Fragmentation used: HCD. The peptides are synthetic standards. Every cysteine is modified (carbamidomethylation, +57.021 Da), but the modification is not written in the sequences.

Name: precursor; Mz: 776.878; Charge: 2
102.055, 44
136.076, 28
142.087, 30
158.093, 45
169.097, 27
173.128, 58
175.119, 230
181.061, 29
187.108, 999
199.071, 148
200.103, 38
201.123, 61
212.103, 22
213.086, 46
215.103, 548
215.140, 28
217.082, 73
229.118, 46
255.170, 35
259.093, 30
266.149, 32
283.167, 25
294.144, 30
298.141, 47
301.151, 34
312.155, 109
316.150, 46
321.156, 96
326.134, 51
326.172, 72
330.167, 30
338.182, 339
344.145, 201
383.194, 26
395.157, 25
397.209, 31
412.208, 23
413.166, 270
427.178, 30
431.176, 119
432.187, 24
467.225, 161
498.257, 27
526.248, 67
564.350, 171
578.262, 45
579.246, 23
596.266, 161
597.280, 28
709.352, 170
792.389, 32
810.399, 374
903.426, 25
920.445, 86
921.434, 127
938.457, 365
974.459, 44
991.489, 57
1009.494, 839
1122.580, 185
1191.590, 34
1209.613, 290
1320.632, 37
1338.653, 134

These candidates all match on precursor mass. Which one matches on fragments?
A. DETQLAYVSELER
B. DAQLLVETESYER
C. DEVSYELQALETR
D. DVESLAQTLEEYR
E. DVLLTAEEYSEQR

D: DVESLAQTLEEYR.

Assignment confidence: 0.99
Peak assignments: 175.119 is y1+, 338.182 is y2+, 467.225 is y3+, 596.266 is y4+, 709.352 is y5+, 810.399 is y6+, 938.457 is y7+, 1009.494 is y8+, 1122.580 is y9+, 1209.613 is y10+, 1338.653 is y11+, 215.103 is b2+, 344.145 is b3+, 431.176 is b4+, 158.093 is y1-NH3+, 321.156 is y2-NH3+, 578.262 is y4-H2O+, 579.246 is y4-NH3+, 792.389 is y6-H2O+, 920.445 is y7-H2O+, 921.434 is y7-NH3+, 991.489 is y8-H2O+, 1191.590 is y10-H2O+, 1320.632 is y11-H2O+, 326.134 is b3-H2O+, 413.166 is b4-H2O+, 526.248 is b5-H2O+, 187.108 is a2+, 316.150 is a3+, 173.128 is internal SL-CO, 199.071 is internal ES-H2O, 200.103 is internal AQ, 201.123 is internal SL, 215.140 is internal TL, 217.082 is internal ES, 229.118 is internal VE, 259.093 is internal EE, 301.151 is internal AQT, 312.155 is internal ESL-H2O, 330.167 is internal ESL, 102.055 is E immonium, 136.076 is Y immonium